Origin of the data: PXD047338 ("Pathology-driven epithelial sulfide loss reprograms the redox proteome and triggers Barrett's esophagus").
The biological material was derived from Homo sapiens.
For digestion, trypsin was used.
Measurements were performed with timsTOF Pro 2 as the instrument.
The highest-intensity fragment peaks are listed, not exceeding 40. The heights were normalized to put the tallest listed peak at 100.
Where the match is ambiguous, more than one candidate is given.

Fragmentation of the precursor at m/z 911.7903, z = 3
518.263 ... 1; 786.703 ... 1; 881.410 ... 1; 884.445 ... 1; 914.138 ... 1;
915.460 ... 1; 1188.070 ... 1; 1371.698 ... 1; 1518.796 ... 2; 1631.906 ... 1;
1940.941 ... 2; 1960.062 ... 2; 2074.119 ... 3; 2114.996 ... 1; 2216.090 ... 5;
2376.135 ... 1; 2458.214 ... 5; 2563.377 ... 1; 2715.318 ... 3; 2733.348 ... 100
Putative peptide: M[Oxidation]KEITETVTNTVTNAITHAAESLDK (low)
Precursor neutral mass: 2732.349 Da
Interpreted peaks: b4+ = 518.263; y17-H2O++ = 884.445; y21+ = 2216.090; y23+ = 2458.214; parent+ = 2733.348